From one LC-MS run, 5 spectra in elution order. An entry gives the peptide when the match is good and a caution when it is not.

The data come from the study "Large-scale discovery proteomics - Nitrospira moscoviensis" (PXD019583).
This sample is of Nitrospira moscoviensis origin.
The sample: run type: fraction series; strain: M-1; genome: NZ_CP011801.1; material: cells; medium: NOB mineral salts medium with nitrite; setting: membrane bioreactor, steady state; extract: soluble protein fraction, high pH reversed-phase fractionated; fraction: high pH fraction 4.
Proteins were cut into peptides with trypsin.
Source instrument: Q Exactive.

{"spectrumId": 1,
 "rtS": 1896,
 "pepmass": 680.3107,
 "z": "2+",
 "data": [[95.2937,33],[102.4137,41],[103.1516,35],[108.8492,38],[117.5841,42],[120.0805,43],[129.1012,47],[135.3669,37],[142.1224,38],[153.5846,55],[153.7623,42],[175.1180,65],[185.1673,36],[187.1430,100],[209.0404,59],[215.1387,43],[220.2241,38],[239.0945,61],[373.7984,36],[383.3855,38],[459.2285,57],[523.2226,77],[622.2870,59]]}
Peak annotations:
mz,ion
187.1430,a2
523.2226,y5
175.1180,y1
459.2285,y5-CH4SO
215.1387,b2
Best candidate: LTGSSDLYGM(ox)SGR - high, 90%
Molecular formula: C55H90N16O22S; Calculated mass: 1358.6136 Da; Cleavages seen: 3 of 12; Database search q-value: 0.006; From protein: Glycogen operon protein GlgX-like protein (glgX, A0A0K2GH55); Position in protein: 437-449

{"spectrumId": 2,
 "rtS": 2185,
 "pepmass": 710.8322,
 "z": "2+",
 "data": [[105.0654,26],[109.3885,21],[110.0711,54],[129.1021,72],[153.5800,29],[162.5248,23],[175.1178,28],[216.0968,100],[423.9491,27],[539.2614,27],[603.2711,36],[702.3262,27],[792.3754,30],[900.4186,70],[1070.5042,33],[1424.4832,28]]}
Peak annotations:
mz,ion
216.0968,b2
110.0711,immonium H
603.2711,y5
175.1178,y1
702.3262,y6
539.2614,y9^2
Best candidate: SQAGLFDVSHM(ox)GR - high, 90%
Molecular formula: C59H93N19O20S; Calculated mass: 1419.6565 Da; Cleavages seen: 5 of 12; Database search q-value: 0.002; From protein: Aminomethyltransferase (gcvT, A0A0K2G6S5); Position in protein: 41-53

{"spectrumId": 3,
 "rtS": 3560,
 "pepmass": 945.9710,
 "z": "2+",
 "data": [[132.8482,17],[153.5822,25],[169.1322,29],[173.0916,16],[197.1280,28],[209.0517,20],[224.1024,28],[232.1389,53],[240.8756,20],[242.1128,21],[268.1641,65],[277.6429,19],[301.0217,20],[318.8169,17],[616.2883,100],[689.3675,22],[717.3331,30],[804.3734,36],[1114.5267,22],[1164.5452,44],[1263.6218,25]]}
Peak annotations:
mz,ion
616.2883,y6
268.1641,internal-PVA
1164.5452,y12
804.3734,y8
717.3331,y7
169.1322,internal-PV-CO
197.1280,internal-PV
1263.6218,y13
242.1128,b3-H2O
173.0916,b2
Best candidate: ATSTPVAVGFGVSTPEDAGK - high, 90%
Molecular formula: C82H131N21O30; Calculated mass: 1889.9371 Da; Cleavages seen: 6 of 19; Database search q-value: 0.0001; From protein: Tryptophan synthase alpha chain (trpA, A0A0K2GCL9); Position in protein: 230-249

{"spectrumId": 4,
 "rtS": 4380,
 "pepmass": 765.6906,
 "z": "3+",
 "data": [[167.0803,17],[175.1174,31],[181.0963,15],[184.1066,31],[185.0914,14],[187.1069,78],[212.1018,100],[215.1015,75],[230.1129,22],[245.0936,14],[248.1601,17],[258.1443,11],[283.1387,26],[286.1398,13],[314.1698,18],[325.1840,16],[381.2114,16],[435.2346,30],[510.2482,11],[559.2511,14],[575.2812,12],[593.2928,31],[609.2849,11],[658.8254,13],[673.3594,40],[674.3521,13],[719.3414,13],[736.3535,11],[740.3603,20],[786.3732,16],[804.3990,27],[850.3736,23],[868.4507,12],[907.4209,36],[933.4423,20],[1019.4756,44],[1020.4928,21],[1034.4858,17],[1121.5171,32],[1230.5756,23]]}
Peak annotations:
mz,ion
673.3594,y6
1121.5171,y10
175.1174,y1
804.3990,y7
850.3736,b8
933.4423,y8
1034.4858,y9
325.1840,internal-PNL
786.3732,b8-CH4SO
181.0963,b2-CH4SO
245.0936,b2
559.2511,b6
575.2812,internal-PSAVGY
258.1443,internal-SAV
609.2849,y11-NH3^2
Best candidate: M(ox)PSAVGYQPNLSTEMGALQER - high, 90%
Molecular formula: C96H155N27O34S2; Calculated mass: 2294.0671 Da; Cleavages seen: 9 of 20; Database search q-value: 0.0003; From protein: ATP synthase subunit beta (atpD, A0A0K2G7Z8); Position in protein: 278-298

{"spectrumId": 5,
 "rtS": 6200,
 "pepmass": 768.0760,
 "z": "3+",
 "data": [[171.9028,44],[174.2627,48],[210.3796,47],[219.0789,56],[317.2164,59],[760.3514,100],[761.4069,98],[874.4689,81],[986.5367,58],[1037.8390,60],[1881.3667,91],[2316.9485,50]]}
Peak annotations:
mz,ion
760.3514,b7
761.4069,y7
317.2164,y3
219.0789,b2
Best candidate: AM(ox)LEDIAILTGGQVISEDLGIK - low, 60%; else other - low, 40%